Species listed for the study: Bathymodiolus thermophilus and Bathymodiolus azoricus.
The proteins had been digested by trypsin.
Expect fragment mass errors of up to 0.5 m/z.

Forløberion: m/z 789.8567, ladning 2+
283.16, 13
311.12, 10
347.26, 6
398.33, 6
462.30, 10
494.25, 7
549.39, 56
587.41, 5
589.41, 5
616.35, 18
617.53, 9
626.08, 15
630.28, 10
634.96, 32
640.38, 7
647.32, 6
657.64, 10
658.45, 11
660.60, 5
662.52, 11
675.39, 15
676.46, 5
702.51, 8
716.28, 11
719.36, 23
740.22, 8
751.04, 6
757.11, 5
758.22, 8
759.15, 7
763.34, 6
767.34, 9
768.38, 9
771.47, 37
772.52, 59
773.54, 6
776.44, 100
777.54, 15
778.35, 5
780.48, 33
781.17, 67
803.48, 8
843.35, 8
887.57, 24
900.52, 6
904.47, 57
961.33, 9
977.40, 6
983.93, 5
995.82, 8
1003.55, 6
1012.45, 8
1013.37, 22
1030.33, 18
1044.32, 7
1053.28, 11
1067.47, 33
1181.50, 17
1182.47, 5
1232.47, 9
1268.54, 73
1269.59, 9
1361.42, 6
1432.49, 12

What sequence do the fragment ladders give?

Neutral mass 1577.699 Da (precursor m/z 789.8567, 2+).

y ions in order from the C-terminus, measured from water plus a proton (19.018):
y ion 347.26: +328.24 = a gap of unknown composition
y ion 462.30: +115.04 = D
y ion 549.39: +87.09 = S
y ion 662.52: +113.13 = L/I
y ion 719.36: +56.84 = G
y ion 776.44: +57.08 = G
y ion 904.47: +128.03 = K/Q
y ion 1067.47: +163.00 = Y
y ion 1181.50: +114.03 = N
y ion 1268.54: +87.04 = S
Beyond the last y ion, up to the whole peptide (MH+): 310.17 = possibly F + Y, or M(+15.99) + Y

The b series goes from the N-terminus, and its starting value is a proton (1.007):
b2 311.12: +310.11 = possibly F + Y, or M(+15.99) + Y
b3 398.33: +87.21 = S
b5 675.39: +277.06 = possibly N + Y
b6 803.48: +128.09 = K/Q
b ion 1030.33: +226.85 = possibly A + R, or K/Q + V, or L/I + N
b ion 1232.47: +202.14 = possibly A + M, or C + V, or D + S, or T + T
b ion 1361.42: +128.95 = E
b ion 1432.49: +71.07 = A
MH+ less water exceeds the last b ion by 128.21, corresponding to K/Q

The steps fix (310.11 Da)SNY(K/Q)GGLSDEA(K/Q), where a mass stands for residues that they leave open. Mass does not tell L from I, so L stands for either.

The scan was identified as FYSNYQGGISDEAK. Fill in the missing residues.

310.11 Da is FY, whose residues add up to 310.132.
The whole peptide comes to 1577.700 Da, against 1577.699 measured.

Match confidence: confident
Interpreted peaks:
| m/z | ion |
|---|---|
| 283.16 | a(2) |
| 311.12 | b(2) |
| 347.26 | y(3) |
| 398.33 | b(3) |
| 462.30 | y(4) |
| 494.25 | b(4)-18 |
| 549.39 | y(5) |
| 634.96 | y(12)^2 |
| 647.32 | a(5) |
| 658.45 | b(5)-17 |
| 662.52 | y(6) |
| 675.39 | b(5) |
| 676.46 | b(5) 13C |
| 716.28 | y(13)^2 |
| 719.36 | y(7) |
| 776.44 | y(8) |
| 777.54 | y(8) 13C |
| 781.17 | precursor-18^2 |
| 803.48 | b(6) |
| 843.35 | b(7)-17 |
| 900.52 | b(8)-17 |
| 904.47 | y(9) |
| 1012.45 | b(9)-18 |
| 1013.37 | b(9)-17 |
| 1030.33 | b(9) |
| 1067.47 | y(10) |
| 1181.50 | y(11) |
| 1182.47 | y(11) 13C |
| 1232.47 | b(11) |
| 1268.54 | y(12) |
| 1269.59 | y(12) 13C |
| 1361.42 | b(12) |
| 1432.49 | b(13) |